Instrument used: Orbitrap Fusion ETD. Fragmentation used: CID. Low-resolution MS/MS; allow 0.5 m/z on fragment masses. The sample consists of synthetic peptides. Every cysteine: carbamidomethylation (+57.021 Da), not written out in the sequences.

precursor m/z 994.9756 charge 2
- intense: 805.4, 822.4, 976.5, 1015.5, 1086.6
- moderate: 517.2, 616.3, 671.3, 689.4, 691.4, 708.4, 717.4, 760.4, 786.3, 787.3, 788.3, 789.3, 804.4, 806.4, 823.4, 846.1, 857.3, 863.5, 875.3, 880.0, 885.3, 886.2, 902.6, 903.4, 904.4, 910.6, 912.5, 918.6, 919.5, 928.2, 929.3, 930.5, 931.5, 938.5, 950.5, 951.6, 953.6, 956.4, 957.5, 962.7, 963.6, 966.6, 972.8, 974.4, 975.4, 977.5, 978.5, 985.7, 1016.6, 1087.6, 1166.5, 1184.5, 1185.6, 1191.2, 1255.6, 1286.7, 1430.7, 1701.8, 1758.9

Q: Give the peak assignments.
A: y7 708.4, y8 +P 805.4, y9 +L 918.6, y10 +P 1015.5, y11 +A 1086.6, y12 +V 1185.6, y13 +T 1286.7, b7 804.4, b8 +V 903.4, b9 +A 974.4, b11 +PL 1184.5, b16 1701.8, b17 +G 1758.9, b17²⁺ 880.0, y7-NH3 691.4, y8-NH3 788.3, b7-H2O 786.3, b8-H2O 885.3, b9-H2O 956.4, b11-H2O 1166.5, a8 875.3, y8-NH3 13C 789.3, y8 13C 806.4, b8-H2O 13C 886.2, b8 13C 904.4, b9-H2O 13C 957.5, b9 13C 975.4, y10 13C 1016.6, y11 13C 1087.6

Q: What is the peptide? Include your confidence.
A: VDDEEDTVAPLPGHLLGPD (0.99)

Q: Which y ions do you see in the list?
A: y7, y8, y9, y10, y11, y12 and y13.

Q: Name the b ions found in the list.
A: b7, b8, b9, b11, b16 and b17.

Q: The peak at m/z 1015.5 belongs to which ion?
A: That's y10 at m/z 1015.5, in other words the last 10 residues (PLPGHLLGPD), charge 1+.